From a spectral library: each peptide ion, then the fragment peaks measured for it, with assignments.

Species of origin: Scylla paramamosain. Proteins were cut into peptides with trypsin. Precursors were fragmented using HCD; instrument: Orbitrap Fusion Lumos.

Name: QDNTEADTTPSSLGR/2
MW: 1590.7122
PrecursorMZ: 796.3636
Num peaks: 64
101.0710 142 a1
102.0550 103 Imm-E
110.0714 638
112.0871 106 Imm-R-NH3
115.0866 125
127.0867 418
129.1023 518
136.0757 189
151.0627 145
155.0816 153
157.0972 159 internal PS-CO
158.0924 280 y1-NH3
167.0815 143 internal PS-H2O
171.0763 204
172.1081 113
175.1189 999 y1
178.3011 315
178.3077 125
181.0607 230
185.0919 267 internal PS
198.0873 371
199.0711 155 internal DT-H2O
213.0867 114
214.0533 279
215.1140 122 y2-NH3
216.0980 177 a2
217.0819 117 internal DT
226.0823 317 b2-H2O
227.0663 250 b2-NH3
232.1405 199 y2
244.0926 150 b2
249.0901 184
254.1135 214 internal PSS-H2O
255.1447 107
272.1243 163 internal PSS
272.1717 721
296.0884 121
338.1823 153
340.1243 138 b3-H2O
341.1094 158 b3-NH3
345.2245 155 y3
379.1252 125
406.1365 104
423.1619 119
424.1463 378
432.2563 133 y4
442.1567 200 b4-NH3
490.2617 168
553.1885 131
599.3158 229 y6-NH3
616.3405 808 y6
673.3619 123
717.3903 147 y7
774.4090 166
818.4361 848 y8
933.4623 384 y9
944.4423 124
1004.5005 595 y10
1016.4790 146
1059.4707 179
1129.5642 133
1133.5410 229 y11
1234.5902 139 y12
1348.6335 120 y13
Confidence: confident, 99%